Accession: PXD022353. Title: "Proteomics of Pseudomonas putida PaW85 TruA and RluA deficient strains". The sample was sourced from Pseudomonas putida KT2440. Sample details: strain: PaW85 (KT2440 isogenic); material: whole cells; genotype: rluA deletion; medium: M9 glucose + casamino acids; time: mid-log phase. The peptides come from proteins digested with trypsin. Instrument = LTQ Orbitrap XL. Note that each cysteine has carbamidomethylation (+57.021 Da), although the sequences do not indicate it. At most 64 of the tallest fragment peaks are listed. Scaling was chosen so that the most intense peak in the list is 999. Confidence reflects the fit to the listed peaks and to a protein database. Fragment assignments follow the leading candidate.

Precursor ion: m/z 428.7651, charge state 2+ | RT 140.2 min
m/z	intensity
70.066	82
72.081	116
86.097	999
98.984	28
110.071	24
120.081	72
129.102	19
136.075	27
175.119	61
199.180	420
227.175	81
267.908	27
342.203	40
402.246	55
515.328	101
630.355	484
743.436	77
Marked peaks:
y1 175.119
y3 402.246
y4 515.328
y5 630.355
y6 743.436
b2 227.175
b3 342.203
a2 199.180
imm L/I 86.097
Candidate: LLDILNR
Confidence: 40%
Competing matches: IIDILNR, 40%; LLDAVVAR, 15%